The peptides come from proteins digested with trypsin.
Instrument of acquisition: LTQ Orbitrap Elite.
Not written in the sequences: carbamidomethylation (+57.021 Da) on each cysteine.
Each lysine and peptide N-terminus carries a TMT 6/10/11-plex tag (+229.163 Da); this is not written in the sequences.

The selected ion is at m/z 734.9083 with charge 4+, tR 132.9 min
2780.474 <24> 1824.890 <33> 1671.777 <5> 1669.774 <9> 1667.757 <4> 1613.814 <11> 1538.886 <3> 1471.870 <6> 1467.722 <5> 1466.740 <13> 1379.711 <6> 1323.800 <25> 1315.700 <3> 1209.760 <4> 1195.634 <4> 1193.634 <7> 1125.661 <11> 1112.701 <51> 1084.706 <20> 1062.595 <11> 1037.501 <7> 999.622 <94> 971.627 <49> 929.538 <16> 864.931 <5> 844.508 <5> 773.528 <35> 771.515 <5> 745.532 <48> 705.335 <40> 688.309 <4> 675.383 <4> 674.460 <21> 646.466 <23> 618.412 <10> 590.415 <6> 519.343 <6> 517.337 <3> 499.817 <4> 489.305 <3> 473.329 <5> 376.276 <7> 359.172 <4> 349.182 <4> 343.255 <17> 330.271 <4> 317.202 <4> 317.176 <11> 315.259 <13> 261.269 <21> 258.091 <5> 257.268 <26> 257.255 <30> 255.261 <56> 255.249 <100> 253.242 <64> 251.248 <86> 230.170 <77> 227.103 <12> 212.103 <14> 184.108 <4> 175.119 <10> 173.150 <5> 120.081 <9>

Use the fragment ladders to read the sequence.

The precursor appears at m/z 734.9083 with charge 4+; its neutral mass is 2935.604 Da.

y ladder (C-terminus first), start = water + proton (19.018):
y1 175.119: +156.101 = R
y3 349.182: +174.063 = a gap consistent with S + S
y(n) 705.335: +356.153 = an unassigned stretch
y(n) 1062.595: +357.260 = K(+229.16)
y(n) 1193.634: +131.039 = M
y(n) 1379.711: +186.077 = W
y(n) 1466.740: +87.029 = S
y(n) 1613.814: +147.074 = F
Gap from the last y ion to MH+: 1322.80 = an unassigned stretch

b fragments, read from the N-terminus, starting with one proton (1.007):
b1 317.202: +316.195 = S with the terminal +229.16
b2 674.460: +357.258 = K(+229.16)
b3 773.528: +99.068 = V
b5 999.622: +226.094 = possibly E + P (order not shown)
b6 1112.701: +113.079 = L/I
b7 1209.760: +97.059 = P
b8 1323.800: +114.040 = N

Result: SKV<gap 226.094>LPNFSWMK<gap 356.153><gap 174.063>R, incomplete where a mass is shown. Read L as L or I.

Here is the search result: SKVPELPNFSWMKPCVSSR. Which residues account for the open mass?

226.094 Da is PE, whose residues add up to 226.095.
356.153 Da is PC(cam)V, whose residues add up to 356.152.
174.063 Da is SS, whose residues add up to 174.064.
Its calculated mass is 2935.602 Da, and the precursor gives 2935.604.

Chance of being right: 0.99
Fragment matches: y(1) 175.119, y(3) 349.182, y(6) 705.335, y(7) 1062.595, y(8) 1193.634, y(9) 1379.711, y(10) 1466.740, y(11) 1613.814, b(1) 317.202, b(2) 674.460, b(3) 773.528, b(5) 999.622, b(6) 1112.701, b(7) 1209.760, b(8) 1323.800, y(6)-NH3 688.309, a(2) 646.466, a(3) 745.532, a(5) 971.627, a(6) 1084.706, int. PNF 359.172, int. WMK 675.383, F immonium 120.081, cleaved tag 230.170